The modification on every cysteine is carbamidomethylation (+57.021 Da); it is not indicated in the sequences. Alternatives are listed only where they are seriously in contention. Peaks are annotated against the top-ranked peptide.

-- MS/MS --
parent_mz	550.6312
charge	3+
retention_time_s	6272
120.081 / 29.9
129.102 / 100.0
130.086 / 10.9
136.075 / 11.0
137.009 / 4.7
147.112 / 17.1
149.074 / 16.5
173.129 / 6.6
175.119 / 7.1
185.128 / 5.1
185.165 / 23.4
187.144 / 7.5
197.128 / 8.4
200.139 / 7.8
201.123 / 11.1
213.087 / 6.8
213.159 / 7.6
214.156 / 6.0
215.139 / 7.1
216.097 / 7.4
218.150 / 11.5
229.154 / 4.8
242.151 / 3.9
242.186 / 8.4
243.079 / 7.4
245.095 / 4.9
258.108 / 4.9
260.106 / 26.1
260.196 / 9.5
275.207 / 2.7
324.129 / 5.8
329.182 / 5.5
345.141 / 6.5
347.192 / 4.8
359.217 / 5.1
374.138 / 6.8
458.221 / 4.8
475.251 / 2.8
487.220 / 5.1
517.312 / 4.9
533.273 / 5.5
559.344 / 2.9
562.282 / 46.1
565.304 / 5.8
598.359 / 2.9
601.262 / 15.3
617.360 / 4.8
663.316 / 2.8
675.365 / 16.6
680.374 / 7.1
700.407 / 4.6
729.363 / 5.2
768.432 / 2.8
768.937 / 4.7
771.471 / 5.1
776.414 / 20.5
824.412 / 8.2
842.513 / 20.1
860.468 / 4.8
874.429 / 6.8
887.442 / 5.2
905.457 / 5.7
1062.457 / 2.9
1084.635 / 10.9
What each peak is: 147.112 is y(1) +K; 218.150 is y(2) +A; 347.192 is y(3) +E; 475.251 is y(4) +Q; 562.282 is y(5) +S; 675.365 is y(6) +L; 776.414 is y(7) +T; 905.457 is y(8) +E; 213.159 is b(2) +VL; 598.359 is b(5) +KQE; 129.102 is y(1)-H2O; 130.086 is y(1)-NH3; 200.139 is y(2)-H2O; 201.123 is y(2)-NH3; 329.182 is y(3)-H2O; 458.221 is y(4)-NH3; 887.442 is y(8)-H2O; 185.165 is a(2); 345.141 is internal SQE; 533.273 is internal KQEF; 120.081 is Imm-F
Proposed peptide: VLKQEFETLSQEAK, probability 99%
Modifications: none; Chemical formula: C73H120N18O25; Calculated mass: 1648.8672 Da; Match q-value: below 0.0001; Residues the ladder does not order: V1-L2, K3-E5

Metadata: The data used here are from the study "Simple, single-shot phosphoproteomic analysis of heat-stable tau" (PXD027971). Organisms in this study: Macaca mulatta and Rattus norvegicus. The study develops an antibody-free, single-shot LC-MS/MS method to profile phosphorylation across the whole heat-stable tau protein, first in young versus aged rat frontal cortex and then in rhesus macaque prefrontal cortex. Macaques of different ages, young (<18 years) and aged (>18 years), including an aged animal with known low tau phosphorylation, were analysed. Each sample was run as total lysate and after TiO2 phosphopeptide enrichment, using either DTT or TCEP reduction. Sample conditions: material: dorsolateral prefrontal cortex; time: 15.5 years of age; age group: young; extract: heat-stable fraction, total lysate (unenriched). The proteins had been digested by trypsin. Spectra from Q Exactive.